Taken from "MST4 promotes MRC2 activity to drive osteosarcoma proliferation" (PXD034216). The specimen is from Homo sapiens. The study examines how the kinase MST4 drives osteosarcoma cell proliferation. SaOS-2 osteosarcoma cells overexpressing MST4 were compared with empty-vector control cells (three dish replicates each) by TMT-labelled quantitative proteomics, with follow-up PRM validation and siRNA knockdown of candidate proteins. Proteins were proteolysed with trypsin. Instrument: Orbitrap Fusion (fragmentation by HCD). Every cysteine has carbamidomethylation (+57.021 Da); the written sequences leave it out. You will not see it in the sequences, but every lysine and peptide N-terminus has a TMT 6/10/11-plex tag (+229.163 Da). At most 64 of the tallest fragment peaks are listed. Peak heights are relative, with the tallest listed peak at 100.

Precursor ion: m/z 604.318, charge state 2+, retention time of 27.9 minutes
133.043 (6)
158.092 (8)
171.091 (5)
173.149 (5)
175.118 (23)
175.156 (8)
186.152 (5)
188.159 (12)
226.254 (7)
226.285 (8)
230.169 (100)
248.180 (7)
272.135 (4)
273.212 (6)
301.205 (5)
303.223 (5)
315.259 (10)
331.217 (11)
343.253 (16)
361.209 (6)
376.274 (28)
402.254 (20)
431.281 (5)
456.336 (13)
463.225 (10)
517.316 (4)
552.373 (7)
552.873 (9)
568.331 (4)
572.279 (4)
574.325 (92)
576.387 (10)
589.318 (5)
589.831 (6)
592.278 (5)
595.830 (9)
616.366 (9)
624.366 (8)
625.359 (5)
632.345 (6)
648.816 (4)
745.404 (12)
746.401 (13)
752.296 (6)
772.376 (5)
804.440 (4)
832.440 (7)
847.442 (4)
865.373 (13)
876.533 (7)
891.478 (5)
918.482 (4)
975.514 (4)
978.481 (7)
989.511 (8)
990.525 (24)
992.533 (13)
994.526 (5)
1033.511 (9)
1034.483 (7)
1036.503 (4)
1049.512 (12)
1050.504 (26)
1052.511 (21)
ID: LLCESSNR
Reliability: 99%
Molecular formula: C46[13C]4H87N14[15N]O17S; Theoretical neutral mass: 1206.6230 Da; Explained intensity: 34%; Backbone bonds with an ion: 6 of 7; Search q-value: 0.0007; Source protein: Alsin (ALS2, Q96Q42); Location: 914-921; Protein's organism: Homo sapiens; Measured neutral mass: 1206.621 Da; Order not fixed by the main ion series: S6-N7
Peak identities: {"175.118": "y1", "463.225": "y4", "752.296": "y6", "865.373": "y7", "343.253": "b1", "456.336": "b2", "616.366": "b3", "745.404": "b4", "832.440": "b5", "1033.511": "b7", "158.092": "y1-NH3", "272.135": "y2-NH3", "315.259": "a1", "804.440": "a5", "133.043": "Imm-C(cam)", "230.169": "cleaved tag"}